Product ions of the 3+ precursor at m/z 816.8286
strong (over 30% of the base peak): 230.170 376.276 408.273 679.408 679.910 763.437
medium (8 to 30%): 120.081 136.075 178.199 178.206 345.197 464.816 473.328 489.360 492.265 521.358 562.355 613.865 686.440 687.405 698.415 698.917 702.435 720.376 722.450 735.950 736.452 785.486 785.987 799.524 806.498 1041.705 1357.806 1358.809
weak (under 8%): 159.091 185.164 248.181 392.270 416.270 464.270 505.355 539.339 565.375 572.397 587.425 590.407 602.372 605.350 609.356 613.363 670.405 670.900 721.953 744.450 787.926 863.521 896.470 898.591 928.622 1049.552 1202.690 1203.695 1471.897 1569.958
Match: (+229.16)-K(+229.16)LDILSNDLVINM(+31.99)LK(+229.16) - probable, 90%
Modified residues: a TMT 6/10/11-plex tag on the N-terminus, a TMT 6/10/11-plex tag on K1, dioxidation on M13 and a TMT 6/10/11-plex tag on K15; Calculated mass: 2447.4642 Da; Error: -0.1 ppm; Bond coverage: 9 of 14; Precursor neutral mass: 2447.464 Da; Order not fixed by the main ion series: L2-D3, S6-D8, I11-M13
Ion assignments:
y1 376.276
y2 489.360
b1 587.425
b3^2+ 408.273
b4 928.622
b4^2+ 464.816
b5 1041.705
b5^2+ 521.358
b8 1357.806
b8^2+ 679.408
b9^2+ 735.950
b10 1569.958
b10^2+ 785.486
b8-H2O^2+ 670.405
b8-NH3^2+ 670.900
tag ion 230.170
b8^2+ isotope 679.910
b9^2+ isotope 736.452
b10^2+ isotope 785.987
b8 isotope 1358.809

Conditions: Species sampled: Mus musculus. Sample details: run type: fraction series; material: liver; genotype: Hlcs floxed; time: 24 h fasted; tmt mix: eGFP-injected control and iCre-injected Hlcs liver knockout; fraction: 11. Protein cleavage by trypsin. Acquired on Orbitrap Fusion Lumos with HCD.